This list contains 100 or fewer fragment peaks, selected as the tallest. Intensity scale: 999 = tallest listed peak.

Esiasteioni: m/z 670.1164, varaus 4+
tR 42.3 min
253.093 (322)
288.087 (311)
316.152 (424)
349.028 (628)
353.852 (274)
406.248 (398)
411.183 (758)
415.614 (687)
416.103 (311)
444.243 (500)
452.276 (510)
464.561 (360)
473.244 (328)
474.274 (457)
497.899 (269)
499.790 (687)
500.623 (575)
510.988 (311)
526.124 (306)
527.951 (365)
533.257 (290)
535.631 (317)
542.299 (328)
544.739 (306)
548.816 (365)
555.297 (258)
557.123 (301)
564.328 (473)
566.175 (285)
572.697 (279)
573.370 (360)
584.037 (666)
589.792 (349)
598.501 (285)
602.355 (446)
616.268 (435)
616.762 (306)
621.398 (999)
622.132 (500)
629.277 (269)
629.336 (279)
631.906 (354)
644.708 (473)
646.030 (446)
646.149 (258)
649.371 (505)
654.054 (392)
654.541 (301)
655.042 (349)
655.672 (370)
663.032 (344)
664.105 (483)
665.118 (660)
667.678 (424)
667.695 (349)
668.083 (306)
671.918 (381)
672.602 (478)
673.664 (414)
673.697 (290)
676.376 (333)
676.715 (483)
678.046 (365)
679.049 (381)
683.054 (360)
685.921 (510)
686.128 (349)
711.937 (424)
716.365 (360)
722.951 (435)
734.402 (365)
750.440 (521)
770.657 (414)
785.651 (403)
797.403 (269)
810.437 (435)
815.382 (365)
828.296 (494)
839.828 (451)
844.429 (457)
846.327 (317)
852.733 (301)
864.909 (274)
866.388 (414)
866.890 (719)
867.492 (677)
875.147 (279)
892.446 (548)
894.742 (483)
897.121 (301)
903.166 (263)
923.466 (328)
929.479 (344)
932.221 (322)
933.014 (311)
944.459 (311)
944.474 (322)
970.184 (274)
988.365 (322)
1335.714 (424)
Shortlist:
1. APSPLYSVEFSEEPFGVIVRRKLG, probability 90%
PTMs: none
Molecular formula: C124H193N31O35
Theoretical neutral mass: 2676.4275 Da
Cleavages seen: 6 of 23
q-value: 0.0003
Protein: Lysosomal alpha-glucosidase (Gaa, P70699)
Position in protein: 204-227
Taxon: Mus musculus
Residues whose order the peaks leave open: A1-Y6, V8-E9, F10-S11, P14-G24
Peaks accounted for: y(13)(3+) (500.623), y(11)(2+) (621.398), b(6) (629.336), y(12)(2+) (685.921), b(7) (716.365), y(13)(2+) (750.440), y(15)(2+) (867.492), b(9) (944.474)

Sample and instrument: Organism: Mus musculus. Sample conditions: material: muscle; extract: endogenous peptide extract. Data were acquired on peptides that had not been treated with a protease. Tandem mass spectra were obtained on timsTOF HT.